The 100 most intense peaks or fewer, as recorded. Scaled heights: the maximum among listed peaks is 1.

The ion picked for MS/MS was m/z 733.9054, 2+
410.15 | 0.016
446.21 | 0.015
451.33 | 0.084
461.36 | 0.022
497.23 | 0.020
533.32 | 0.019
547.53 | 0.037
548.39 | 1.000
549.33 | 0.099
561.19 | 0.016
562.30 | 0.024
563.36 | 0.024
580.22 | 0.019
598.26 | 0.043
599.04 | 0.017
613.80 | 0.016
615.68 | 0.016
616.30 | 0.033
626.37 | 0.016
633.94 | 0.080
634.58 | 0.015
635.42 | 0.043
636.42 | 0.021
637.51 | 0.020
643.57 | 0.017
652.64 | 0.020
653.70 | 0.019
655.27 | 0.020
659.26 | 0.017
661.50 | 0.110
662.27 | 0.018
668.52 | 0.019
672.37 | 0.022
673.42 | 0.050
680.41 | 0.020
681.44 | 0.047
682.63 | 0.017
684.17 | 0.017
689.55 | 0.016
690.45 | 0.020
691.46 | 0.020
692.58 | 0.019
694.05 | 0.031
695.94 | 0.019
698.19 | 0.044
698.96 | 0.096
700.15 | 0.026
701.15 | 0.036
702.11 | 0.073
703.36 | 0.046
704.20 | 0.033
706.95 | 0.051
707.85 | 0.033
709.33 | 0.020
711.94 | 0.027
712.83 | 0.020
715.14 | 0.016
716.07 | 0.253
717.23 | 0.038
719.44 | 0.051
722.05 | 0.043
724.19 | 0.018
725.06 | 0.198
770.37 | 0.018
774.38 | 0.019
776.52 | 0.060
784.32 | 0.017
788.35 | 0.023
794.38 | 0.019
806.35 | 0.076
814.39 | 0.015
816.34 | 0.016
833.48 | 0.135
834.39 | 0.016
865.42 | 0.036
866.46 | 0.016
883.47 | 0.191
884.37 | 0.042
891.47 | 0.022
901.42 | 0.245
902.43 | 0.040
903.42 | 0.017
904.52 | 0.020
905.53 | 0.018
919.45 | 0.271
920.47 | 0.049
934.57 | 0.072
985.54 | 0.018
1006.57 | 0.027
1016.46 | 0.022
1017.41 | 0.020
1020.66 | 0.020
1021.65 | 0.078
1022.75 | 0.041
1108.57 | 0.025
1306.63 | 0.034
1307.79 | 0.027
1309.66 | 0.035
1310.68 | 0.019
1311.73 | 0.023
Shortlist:
1. TVSASSTGDLPK[TMTpro]	near certain
Mods: a TMTpro tag on K12 | Calculated monoisotopic mass: 1465.7949 Da | Mass error: +0.9 ppm | Backbone bonds with an ion: 9 of 11 | Species: Homo sapiens
Peak assignments:
451.33	y1
548.39	y2
661.50	y3
776.52	y4
833.48	y5
934.57	y6
1021.65	y7
1108.57	y8
633.94	y10 2+
806.35	b9
919.45	b10
1016.46	b11
616.30	b7-H2O
673.42	b8-H2O
788.35	b9-H2O
901.42	b10-H2O
891.47	a10
725.06	precursor-H2O 2+
549.33	y2 isotope
834.39	y5 isotope
902.43	b10-H2O isotope
920.47	b10 isotope
1022.75	y7 isotope

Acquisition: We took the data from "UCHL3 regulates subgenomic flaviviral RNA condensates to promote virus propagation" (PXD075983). The biological source of the sample is Homo sapiens. Protease used: trypsin. Setup: Q Exactive HF, CID. MS2 resolution: low (0.5 m/z tolerance).